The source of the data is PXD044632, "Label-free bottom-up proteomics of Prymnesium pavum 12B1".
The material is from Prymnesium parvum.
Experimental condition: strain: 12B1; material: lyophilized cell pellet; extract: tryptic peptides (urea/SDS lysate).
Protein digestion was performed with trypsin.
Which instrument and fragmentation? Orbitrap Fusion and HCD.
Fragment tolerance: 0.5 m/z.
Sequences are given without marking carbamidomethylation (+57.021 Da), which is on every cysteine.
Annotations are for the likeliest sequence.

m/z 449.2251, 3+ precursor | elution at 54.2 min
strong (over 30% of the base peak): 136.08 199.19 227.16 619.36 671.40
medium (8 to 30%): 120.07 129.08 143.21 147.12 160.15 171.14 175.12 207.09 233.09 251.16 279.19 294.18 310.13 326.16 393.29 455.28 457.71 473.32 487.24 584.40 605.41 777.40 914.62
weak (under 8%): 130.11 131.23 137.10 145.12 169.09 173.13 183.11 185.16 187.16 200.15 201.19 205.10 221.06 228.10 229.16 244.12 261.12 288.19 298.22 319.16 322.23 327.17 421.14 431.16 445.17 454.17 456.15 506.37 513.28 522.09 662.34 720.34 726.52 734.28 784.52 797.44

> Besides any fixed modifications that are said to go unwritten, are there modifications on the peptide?
Modifications to report: none.

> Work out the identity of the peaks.
ion	m/z
y1	175.12
y2	322.23
y3	393.29
y4	506.37
y5	605.41
y6	720.34
y7	777.40
y8	914.62
y8++	457.71
b2	233.09
a2	205.10
F immonium	120.07

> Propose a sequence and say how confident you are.
MTAQHGDVLAFR (0.99)

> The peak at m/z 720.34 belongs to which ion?
m/z 720.34 is due to y6, that is, the last 6 residues (DVLAFR), charge 1+.

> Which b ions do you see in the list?
b2.

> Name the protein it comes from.
mannose-6-phosphate isomerase (AB1Y20_015158, A0AB34JWY4), residues 524 to 535.